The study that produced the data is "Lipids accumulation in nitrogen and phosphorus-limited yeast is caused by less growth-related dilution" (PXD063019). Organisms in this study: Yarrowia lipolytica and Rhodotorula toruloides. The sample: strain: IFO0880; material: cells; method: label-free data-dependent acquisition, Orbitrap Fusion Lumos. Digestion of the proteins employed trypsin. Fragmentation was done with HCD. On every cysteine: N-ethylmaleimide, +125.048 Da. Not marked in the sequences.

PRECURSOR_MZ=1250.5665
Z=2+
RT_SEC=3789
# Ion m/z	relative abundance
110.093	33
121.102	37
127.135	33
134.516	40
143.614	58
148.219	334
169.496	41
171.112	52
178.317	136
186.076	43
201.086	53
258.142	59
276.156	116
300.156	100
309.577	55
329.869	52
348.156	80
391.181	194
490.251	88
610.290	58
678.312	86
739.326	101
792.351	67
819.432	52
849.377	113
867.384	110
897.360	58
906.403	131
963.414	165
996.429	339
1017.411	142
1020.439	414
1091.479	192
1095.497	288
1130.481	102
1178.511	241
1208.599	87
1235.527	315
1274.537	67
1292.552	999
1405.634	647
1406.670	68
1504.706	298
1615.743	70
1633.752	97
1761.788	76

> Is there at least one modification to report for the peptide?
None.

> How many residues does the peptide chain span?
Number of residues: 26.

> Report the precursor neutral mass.
Computed: 2499.118 Da. Method: (m/z − 1.00728) × 2.

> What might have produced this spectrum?
1. VAEFYEQEVLGGSAGGGGGGGMVDEK (confident)

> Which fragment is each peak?
m/z 1292.552: y(16)
m/z 1405.634: y(17)
m/z 1020.439: y(12)
m/z 996.429: b(8)
m/z 1235.527: y(15)
m/z 1504.706: y(18)
m/z 1095.497: b(9)
m/z 1178.511: y(14)
m/z 391.181: y(3)
m/z 1091.479: y(13)
m/z 963.414: y(11)
m/z 906.403: y(10)
m/z 276.156: y(2)
m/z 849.377: y(9)
m/z 867.384: b(7)
m/z 739.326: b(6)
m/z 300.156: b(3)
m/z 1633.752: y(19)
m/z 490.251: y(4)
m/z 678.312: y(6)
m/z 348.156: int AEF
m/z 1761.788: y(20)
m/z 1615.743: y(19)-H2O
m/z 1274.537: y(16)-H2O
m/z 792.351: y(8)
m/z 258.142: y(2)-H2O
m/z 610.290: b(5)
m/z 201.086: int AE
m/z 171.112: b(2)